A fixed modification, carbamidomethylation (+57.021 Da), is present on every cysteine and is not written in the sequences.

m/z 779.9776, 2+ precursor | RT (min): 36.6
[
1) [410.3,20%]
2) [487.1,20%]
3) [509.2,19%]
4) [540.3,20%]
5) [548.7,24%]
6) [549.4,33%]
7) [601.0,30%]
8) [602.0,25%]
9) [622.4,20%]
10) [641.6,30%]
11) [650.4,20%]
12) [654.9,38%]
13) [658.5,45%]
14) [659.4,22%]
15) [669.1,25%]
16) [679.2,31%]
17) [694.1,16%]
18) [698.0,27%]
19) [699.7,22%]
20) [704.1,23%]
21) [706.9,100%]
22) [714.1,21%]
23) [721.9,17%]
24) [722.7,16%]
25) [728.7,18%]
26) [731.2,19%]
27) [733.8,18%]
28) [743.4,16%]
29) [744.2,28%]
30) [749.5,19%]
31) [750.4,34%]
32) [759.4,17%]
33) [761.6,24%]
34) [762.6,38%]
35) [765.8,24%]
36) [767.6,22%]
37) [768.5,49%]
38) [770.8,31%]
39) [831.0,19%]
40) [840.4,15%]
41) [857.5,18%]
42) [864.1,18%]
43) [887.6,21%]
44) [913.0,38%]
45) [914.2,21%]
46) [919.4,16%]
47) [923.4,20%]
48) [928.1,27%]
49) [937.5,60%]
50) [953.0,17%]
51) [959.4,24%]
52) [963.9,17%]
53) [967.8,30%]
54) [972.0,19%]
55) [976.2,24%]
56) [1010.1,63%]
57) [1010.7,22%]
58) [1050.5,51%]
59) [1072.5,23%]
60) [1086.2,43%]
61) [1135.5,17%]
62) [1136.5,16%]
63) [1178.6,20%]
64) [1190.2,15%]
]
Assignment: SGVHKLHSLIGLGIK
Confidence: near certain
Modified residues: none | Calculated monoisotopic mass: 1557.9355 Da | Mass error: +3.3 ppm | Explained intensity: 23% | Bonds covered: 7 of 14 | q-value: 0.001 | Source protein: Nucleolar protein 8 (NOL8, Q76FK4)
Matched peaks:
  937.5 y(9)
  1050.5 y(10)
  658.5 y(12)++
  509.2 b(5)
  622.4 b(6)
  759.4 b(7)
  959.4 b(9)
  1072.5 b(10)
  706.9 b(14)++
  770.8 prec-H2O++

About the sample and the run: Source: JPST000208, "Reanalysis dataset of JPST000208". Species of origin: Homo sapiens. Conditions of this sample: material: cultured cells; health: colorectal cancer; mixed cell lines: SW480 (non-metastatic) and SW620 (metastatic). Protease used: trypsin. Spectra from LTQ Orbitrap Velos. The fragment scans are low resolution (about ±0.5 m/z).